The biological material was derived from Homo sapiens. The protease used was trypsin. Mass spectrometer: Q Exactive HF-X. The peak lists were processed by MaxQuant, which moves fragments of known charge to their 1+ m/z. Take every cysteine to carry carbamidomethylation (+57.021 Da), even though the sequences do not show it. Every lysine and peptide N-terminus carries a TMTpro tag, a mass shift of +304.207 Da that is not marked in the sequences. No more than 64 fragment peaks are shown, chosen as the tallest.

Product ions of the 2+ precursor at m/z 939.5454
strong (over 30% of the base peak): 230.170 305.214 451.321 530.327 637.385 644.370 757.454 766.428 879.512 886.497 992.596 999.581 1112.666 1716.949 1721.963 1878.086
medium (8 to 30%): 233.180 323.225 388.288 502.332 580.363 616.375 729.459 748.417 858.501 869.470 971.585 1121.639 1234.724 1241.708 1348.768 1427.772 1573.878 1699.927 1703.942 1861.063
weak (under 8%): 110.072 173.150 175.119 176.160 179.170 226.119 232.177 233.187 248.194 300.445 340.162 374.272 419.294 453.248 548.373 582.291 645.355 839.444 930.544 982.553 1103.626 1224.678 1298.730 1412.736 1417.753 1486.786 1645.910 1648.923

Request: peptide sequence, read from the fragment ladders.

Neutral precursor mass: 1877.076 Da, from m/z 939.5454 at charge 2+.

In the y series, reading runs from the C-terminus and begins at water plus a proton (19.018):
y1 451.321: +432.303 = K(+304.21)
y2 580.363: +129.042 = E
y3 637.385: +57.022 = G
y4 766.428: +129.043 = E
y5 879.512: +113.084 = L/I
y6 992.596: +113.084 = L/I
y7 1121.639: +129.043 = E
y8 1234.724: +113.085 = L/I
y9 1348.768: +114.044 = N
From: last y ion; to: whole peptide (MH+); difference: 529.32 = possibly P + Q, after taking off the terminal +304.21 (order not shown)

b series read N-terminus first; origin at a proton (1.007):
b2 530.327: +529.320 = possibly P + Q, after taking off the terminal +304.21 (order not shown)
b3 644.370: +114.043 = N
b4 757.454: +113.084 = L/I
b5 886.497: +129.043 = E
b6 999.581: +113.084 = L/I
b7 1112.666: +113.085 = L/I
b8 1241.708: +129.042 = E
b9 1298.730: +57.022 = G
b10 1427.772: +129.042 = E
Remainder from the last b ion to MH+ minus water: 432.30 = K(+304.21)

Combined: {529.320}NLELLEGEK. These steps give only the mass of each gap. Each L may be isoleucine.

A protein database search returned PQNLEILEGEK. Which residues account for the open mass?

529.320: [TMTpro]-PQ, 529.318 by calculation
Calculated mass 1877.076 Da; observed 1877.076 Da.

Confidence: 99%
Labelled peaks:
305.214 → tag ion
374.272 → a1
451.321 → y1
502.332 → a2
530.327 → b2
580.363 → y2
616.375 → a3
637.385 → y3
644.370 → b3
729.459 → a4
748.417 → y4-H2O
757.454 → b4
766.428 → y4
858.501 → a5
869.470 → b5-NH3
879.512 → y5
886.497 → b5
930.544 → precursor-H2O(2+)
971.585 → a6
982.553 → b6-NH3
992.596 → y6
999.581 → b6
1103.626 → y7-H2O
1112.666 → b7
1121.639 → y7
1224.678 → b8-NH3
1234.724 → y8
1241.708 → b8
1298.730 → b9
1348.768 → y9
1427.772 → b10
1878.086 → precursor